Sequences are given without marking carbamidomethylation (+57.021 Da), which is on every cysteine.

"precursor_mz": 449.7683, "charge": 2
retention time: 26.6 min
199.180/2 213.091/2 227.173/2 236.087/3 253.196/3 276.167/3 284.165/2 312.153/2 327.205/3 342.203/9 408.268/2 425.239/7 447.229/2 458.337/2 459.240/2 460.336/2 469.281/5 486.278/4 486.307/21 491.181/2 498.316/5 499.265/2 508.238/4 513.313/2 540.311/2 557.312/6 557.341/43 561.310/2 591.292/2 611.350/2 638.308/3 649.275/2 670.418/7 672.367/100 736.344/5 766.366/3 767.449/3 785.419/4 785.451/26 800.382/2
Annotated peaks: 199.180 (a2), 227.173 (b2), 276.167 (y2), 342.203 (b3), 469.281 (y4-NH3), 486.307 (y4), 540.311 (y5-NH3), 557.341 (y5), 672.367 (y6), 767.449 (y7-H2O), 785.451 (y7)
Proposed sequence: ILDAPITR
Match confidence: 99%
Formula: C40H71N11O12 | Error: -7.0 ppm | Bonds covered: 5 of 7 | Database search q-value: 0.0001 | Precursor neutral mass: 897.522 Da

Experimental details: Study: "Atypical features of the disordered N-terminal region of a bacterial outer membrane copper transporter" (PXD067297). Sample: Caulobacter vibrioides NA1000. Sample details: strain: NA1000; medium: PYE. Protein digestion was performed with trypsin. Instrument | timsTOF Pro.